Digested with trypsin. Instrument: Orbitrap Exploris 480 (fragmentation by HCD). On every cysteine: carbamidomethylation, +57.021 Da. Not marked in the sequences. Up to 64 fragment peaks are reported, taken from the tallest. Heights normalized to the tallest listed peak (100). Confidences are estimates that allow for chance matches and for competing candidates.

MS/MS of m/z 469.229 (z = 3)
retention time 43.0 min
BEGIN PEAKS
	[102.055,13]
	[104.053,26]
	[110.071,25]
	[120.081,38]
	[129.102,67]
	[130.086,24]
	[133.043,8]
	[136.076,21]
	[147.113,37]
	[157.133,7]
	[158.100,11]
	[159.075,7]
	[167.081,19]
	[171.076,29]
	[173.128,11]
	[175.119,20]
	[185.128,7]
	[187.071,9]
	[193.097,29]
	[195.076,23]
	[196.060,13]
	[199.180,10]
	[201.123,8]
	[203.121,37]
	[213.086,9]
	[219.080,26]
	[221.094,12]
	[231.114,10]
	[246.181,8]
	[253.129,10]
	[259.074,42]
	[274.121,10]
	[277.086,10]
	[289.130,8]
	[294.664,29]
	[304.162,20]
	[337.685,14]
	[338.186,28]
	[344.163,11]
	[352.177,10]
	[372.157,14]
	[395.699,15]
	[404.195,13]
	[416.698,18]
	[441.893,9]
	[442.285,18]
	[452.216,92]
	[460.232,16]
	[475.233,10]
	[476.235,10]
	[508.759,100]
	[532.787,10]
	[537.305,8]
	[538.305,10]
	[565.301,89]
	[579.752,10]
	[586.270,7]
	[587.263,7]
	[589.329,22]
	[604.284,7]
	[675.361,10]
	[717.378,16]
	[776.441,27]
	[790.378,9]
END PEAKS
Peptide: EM(ox)ILAEDAEGRR (confidence 0.99)
Modified residues: oxidation on M2
Formula: C56H96N18O22S
Theoretical neutral mass: 1404.6667 Da
Share of listed intensity explained: 36%
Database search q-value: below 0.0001
Measured neutral mass: 1404.665 Da
Order not shown by the fragments: E1-M2, A8-R11
Fragment annotation: y1 +R at 175.119, y5²⁺ at 294.664, y6²⁺ +D at 352.177, y7²⁺ +E at 416.698, y8²⁺ +A at 452.216, y9²⁺ +L at 508.759, y10²⁺ +I at 565.301, b2 +EM(ox) at 277.086, b2-CH4SO at 213.086, b2-H2O at 259.074, b3-H2O at 372.157, a1 at 102.055, M immonium at 104.053